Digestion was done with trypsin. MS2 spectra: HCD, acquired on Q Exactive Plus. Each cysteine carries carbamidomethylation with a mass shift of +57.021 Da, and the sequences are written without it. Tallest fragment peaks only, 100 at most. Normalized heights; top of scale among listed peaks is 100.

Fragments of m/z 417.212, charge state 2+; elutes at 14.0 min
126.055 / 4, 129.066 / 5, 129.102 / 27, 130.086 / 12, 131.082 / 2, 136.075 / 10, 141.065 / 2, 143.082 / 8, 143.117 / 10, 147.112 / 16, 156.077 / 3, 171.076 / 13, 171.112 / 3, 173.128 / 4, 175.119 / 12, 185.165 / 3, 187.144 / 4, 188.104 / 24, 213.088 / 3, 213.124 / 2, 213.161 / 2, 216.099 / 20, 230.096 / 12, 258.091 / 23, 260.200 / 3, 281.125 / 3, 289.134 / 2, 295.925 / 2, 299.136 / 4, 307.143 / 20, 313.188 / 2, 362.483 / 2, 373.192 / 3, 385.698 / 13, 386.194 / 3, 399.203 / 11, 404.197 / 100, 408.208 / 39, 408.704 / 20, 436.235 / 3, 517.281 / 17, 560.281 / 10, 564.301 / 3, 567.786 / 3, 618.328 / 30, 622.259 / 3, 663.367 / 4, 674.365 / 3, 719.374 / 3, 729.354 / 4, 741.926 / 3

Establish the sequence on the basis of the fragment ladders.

The precursor, m/z 417.212 with charge state 2+, has neutral mass 832.409 Da.

y ions, from the C-terminus, starting at water plus a proton (19.018):
y1 147.112: +128.094 = K
y2 307.143: +160.031 = C(+57.02)
y3 404.197: +97.054 = P
y4 517.281: +113.084 = L/I
y5 618.328: +101.047 = T
y6 719.374: +101.046 = T
Subtract the last y ion from the whole peptide (MH+): 114.04 = N

The assignment is NTTIPCK, and calculation gives its mass as 832.411 Da. The masses do not tell L from I, so that choice is not read from the ladders.

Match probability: 99%
Peaks accounted for: 147.112 = y(1) +K, 307.143 = y(2) +C, 404.197 = y(3) +P, 517.281 = y(4) +I, 618.328 = y(5) +T, 719.374 = y(6) +T, 216.099 = b(2) +NT, 129.102 = y(1)-18, 130.086 = y(1)-17, 289.134 = y(2)-18, 299.136 = b(3)-18, 188.104 = a(2), 408.208 = parent-18(2+), 408.704 = parent-17(2+), 230.096 = internal-PC-28, 258.091 = internal-PC